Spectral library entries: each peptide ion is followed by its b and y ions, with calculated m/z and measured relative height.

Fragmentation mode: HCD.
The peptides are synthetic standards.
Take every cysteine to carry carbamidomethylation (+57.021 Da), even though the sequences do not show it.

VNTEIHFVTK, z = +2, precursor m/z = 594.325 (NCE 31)
(147.1128, 31) <y_1>
(214.1186, 75) <b_2>
(248.1605, 52) <y_2>
(315.1663, 20) <b_3>
(316.1818, 3) <y_5++>
(347.2289, 19) <y_3>
(372.7238, 7) <y_6++>
(437.2451, 5) <y_7++>
(444.2089, 11) <b_4>
(470.7480, 5) <b_8++>
(487.7689, 46) <y_8++>
(494.2973, 44) <y_4>
(544.7904, 61) <y_9++>
(557.2930, 3) <b_5>
(631.3562, 73) <y_5>
(694.3519, 12) <b_6>
(744.4403, 61) <y_6>
(841.4203, 23) <b_7>
(873.4828, 47) <y_7>
(940.4887, 11) <b_8>
(974.5306, 100) <y_8>
(1041.5364, 4) <b_9>
(1088.5735, 32) <y_9>

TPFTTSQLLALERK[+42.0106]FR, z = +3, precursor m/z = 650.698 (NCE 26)
(199.1077, 12) <b_2>
(324.7007, 2) <y_4++>
(346.1761, 9) <b_3>
(447.2238, 5) <b_4>
(481.2825, 1) <y_7++>
(537.8246, 2) <y_8++>
(594.3666, 3) <y_9++>
(658.3959, 7) <y_10++>
(701.9119, 27) <y_11++>
(752.4357, 64) <y_12++>
(802.9596, 90) <y_13++>
(876.4938, 100) <y_14++>
(925.0201, 10) <y_15++>

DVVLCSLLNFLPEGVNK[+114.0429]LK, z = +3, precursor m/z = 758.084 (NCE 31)
(147.1128, 2) <y_1>
(215.1026, 39) <b_2>
(260.1969, 2) <y_2>
(314.1711, 31) <b_3>
(427.2551, 5) <b_4>
(499.7851, 35) <y_8++>
(502.3347, 2) <y_3>
(556.3271, 3) <y_9++>
(587.2858, 2) <b_5>
(616.3777, 5) <y_4>
(674.3178, 1) <b_6>
(715.4461, 2) <y_5>
(743.4248, 1) <y_12++>
(772.4676, 9) <y_6>
(787.4019, 2) <b_7>
(843.4828, 2) <y_14++>
(900.4859, 4) <b_8>
(901.5101, 6) <y_7>
(923.4982, 6) <y_15++>
(980.0402, 6) <y_16++>
(998.5629, 100) <y_8>
(1014.5289, 4) <b_9>
(1029.5745, 3) <y_17++>
(1111.6470, 12) <y_9>
(1161.5973, 7) <b_10>
(1258.7155, 5) <y_10>
(1372.7583, 6) <y_11>
(1485.8424, 3) <y_12>

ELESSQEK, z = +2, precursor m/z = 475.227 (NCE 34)
(147.1128, 27) <y_1>
(243.1339, 7) <b_2>
(276.1554, 28) <y_2>
(354.1639, 5) <y_6++>
(491.2460, 44) <y_4>
(578.2780, 100) <y_5>
(707.3206, 63) <y_6>

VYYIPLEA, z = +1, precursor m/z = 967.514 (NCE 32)
(219.0975, 10) <y_2>
(263.1390, 100) <b_2>
(332.1816, 8) <y_3>
(426.2024, 65) <b_3>
(429.2344, 75) <y_4>
(539.2864, 2) <b_4>
(542.3184, 6) <y_5>
(636.3392, 4) <b_5>